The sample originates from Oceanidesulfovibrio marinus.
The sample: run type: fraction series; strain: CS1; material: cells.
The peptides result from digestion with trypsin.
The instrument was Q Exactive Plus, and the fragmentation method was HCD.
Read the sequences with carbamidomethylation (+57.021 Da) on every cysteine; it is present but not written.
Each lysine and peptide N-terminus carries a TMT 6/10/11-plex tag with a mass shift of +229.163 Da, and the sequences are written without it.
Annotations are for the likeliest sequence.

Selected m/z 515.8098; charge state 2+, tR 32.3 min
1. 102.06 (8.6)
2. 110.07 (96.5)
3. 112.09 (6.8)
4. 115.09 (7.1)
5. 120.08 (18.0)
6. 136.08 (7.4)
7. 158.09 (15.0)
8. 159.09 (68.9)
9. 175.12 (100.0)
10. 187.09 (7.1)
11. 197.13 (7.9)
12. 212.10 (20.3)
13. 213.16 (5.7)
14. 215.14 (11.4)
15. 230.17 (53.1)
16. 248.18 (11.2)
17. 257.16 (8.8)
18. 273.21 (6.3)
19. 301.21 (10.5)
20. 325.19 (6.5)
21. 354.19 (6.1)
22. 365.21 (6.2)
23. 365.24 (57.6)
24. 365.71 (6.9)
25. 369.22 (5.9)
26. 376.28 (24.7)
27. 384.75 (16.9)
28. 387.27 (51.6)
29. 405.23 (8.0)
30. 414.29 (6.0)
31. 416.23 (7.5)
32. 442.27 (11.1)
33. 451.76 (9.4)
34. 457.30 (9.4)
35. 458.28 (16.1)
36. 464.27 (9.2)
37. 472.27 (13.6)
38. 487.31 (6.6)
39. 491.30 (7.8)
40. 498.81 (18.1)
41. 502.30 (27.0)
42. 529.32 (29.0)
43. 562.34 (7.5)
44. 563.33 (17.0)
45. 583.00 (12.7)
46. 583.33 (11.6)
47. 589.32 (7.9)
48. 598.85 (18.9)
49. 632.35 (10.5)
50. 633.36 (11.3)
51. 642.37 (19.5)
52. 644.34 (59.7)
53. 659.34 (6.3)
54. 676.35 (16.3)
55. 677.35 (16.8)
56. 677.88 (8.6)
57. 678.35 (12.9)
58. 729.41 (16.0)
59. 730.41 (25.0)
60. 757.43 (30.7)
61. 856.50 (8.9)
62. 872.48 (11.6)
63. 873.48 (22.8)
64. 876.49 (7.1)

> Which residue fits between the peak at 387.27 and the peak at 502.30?
The gap is 115.03, which matches aspartate (D), residue mass 115.03.

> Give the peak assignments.
y1 175.12
y3 387.27
y4 502.30
y6 730.41
y6^2 365.71
b1 301.21
b2 414.29
b3 529.32
b4 644.34
b5 757.43
b6 856.50
y1-NH3 158.09
y2-NH3 257.16
a1 273.21
imm. R-NH3 112.09
tag ion 230.17

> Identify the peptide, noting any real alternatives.
ALDDLVR
How sure: 0.98
Probable second peptide in the scan: IDMSHPNIVMR (3+), giving y3 405.23, b2 458.28, b3 589.32, y5 632.35, b4 676.35, y6 729.41